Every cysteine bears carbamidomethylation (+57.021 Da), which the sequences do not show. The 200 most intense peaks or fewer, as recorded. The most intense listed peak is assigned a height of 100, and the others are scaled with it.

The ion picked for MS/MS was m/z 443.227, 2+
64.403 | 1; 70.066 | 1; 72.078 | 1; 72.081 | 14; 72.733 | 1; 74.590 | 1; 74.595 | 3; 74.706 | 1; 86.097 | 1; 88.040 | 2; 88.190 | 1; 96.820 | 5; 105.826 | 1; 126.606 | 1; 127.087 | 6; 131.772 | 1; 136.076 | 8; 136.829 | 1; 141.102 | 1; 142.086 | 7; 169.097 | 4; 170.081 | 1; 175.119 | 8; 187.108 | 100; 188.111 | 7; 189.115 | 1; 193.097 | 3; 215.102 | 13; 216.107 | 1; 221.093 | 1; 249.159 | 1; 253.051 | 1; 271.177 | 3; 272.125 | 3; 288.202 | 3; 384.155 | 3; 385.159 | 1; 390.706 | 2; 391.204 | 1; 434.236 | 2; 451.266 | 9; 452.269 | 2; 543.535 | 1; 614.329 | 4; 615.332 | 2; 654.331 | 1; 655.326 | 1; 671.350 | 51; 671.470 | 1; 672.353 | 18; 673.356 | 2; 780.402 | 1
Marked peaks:
  72.081 imm(V)
  86.097 imm(L/I)
  88.040 a1
  136.076 imm(Y)
  175.119 y1
  187.108 a2
  188.111 a2 isotope
  189.115 a2 2nd isotope
  193.097 int. GY-CO
  215.102 b2
  216.107 b2 isotope
  221.093 int. GY
  271.177 y2-NH3
  272.125 b3
  288.202 y2
  384.155 int. GYY
  385.159 int. GYY isotope
  434.236 y3-NH3
  451.266 y3
  452.269 y3 isotope
  614.329 y4
  615.332 y4 isotope
  671.350 y5
  672.353 y5 isotope
  673.356 y5 2nd isotope
Peptide: DVGYYLR
Confidence: 99%
Competing matches: none in contention
Modified residues: none; Explained intensity: 87%; Cleavages seen: 5 of 6; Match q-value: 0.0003

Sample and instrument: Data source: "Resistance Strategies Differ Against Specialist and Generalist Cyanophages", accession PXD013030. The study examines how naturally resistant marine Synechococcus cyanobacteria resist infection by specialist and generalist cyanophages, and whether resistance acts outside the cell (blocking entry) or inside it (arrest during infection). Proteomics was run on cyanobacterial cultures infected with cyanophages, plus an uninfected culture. The sample: organism: Synechococcus; treatment: cyanophage infection. The sample was digested using trypsin. MS/MS on Q Exactive, fragmentation by HCD.